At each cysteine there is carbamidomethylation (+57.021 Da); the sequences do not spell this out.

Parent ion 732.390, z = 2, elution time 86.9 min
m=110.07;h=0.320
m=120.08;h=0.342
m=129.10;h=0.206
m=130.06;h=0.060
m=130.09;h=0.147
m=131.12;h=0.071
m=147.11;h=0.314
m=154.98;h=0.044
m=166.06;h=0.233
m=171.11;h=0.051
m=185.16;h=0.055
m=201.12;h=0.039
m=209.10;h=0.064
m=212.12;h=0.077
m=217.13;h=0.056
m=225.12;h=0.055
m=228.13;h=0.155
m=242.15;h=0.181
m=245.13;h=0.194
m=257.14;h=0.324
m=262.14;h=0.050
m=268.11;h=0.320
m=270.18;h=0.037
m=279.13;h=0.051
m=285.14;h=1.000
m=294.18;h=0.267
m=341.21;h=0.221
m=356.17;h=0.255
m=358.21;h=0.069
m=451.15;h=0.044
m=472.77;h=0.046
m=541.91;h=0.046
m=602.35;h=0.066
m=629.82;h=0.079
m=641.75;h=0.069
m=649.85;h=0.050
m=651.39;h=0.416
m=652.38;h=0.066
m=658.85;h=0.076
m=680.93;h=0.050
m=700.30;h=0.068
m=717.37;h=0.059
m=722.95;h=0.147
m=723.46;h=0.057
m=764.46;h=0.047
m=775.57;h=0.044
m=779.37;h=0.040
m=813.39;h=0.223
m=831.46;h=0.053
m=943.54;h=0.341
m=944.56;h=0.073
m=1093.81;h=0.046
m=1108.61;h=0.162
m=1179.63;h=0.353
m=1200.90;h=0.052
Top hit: FHATNELPFLFK
Confidence: 0.90
PTMs: none
Explained intensity: 62%
Backbone bonds with an ion: 7 of 11
Species: Saccharomyces cerevisiae
Observed mass: 1462.765 Da
What each peak is:
285.14: b2
651.39: y5
1179.63: y10
120.08: F immonium
257.14: a2
110.07: H immonium
147.11: y1
294.18: y2
356.17: b3
813.39: b7
129.10: y1-18
245.13: PF internal
1108.61: y9
130.09: y1-17
658.85: y11^2
358.21: LPF internal
700.30: b6
209.10: HA internal
217.13: PF-28 internal
649.85: y11-18^2
764.46: y6

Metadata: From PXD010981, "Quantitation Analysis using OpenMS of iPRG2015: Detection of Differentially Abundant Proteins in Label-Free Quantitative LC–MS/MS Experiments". Sample organism: Saccharomyces cerevisiae. Sample conditions: strain: S288c (ATCC 204508); material: tryptic digest of whole cells with spiked-in protein digests; spike-in mixture: sample 1. Peptides were generated by digestion with trypsin. Setup: Q Exactive, HCD.